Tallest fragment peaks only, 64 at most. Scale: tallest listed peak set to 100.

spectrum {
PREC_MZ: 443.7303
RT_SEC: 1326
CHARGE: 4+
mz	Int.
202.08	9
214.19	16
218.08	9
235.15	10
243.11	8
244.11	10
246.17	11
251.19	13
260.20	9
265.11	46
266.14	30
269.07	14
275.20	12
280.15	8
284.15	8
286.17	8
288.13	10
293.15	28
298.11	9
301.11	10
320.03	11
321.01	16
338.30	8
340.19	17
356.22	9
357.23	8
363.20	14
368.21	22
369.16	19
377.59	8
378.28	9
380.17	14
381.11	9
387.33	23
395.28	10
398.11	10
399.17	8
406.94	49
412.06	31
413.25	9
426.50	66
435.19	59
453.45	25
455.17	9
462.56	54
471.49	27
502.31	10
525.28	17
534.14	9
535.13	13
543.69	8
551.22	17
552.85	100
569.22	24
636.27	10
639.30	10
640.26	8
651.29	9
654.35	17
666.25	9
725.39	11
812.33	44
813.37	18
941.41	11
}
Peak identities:
* 275.20 = y2 +KK
* 412.06 = y3 +H
* 525.28 = y4 +I
* 654.35 = y5 +E
* 725.39 = y6 +A
* 812.33 = y7 +S
* 941.41 = y8 +E
* 471.49 = y8++
* 552.85 = y9++ +Y
* 214.19 = b2 +VN
* 301.11 = b3 +S
* 398.11 = b4 +P
* 455.17 = b5 +G
* 569.22 = b7 +GG
* 380.17 = b4-H2O
* 413.25 = y3 M+1
Proposed peptides: {"VNSPGGGVYESAEIHKK": "confident"}
Bonds covered: 13 of 16; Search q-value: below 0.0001; Measured neutral mass: 1770.892 Da; Stretches of unproven order: V1-N2

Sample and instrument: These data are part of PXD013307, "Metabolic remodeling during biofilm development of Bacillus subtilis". The sample under study is from Bacillus subtilis subsp. subtilis NCIB 3610 = ATCC 6051 = DSM 10. Protease used: trypsin. Fragmentation | HCD. Fragments were measured at unit resolution, so match them within 0.5 m/z.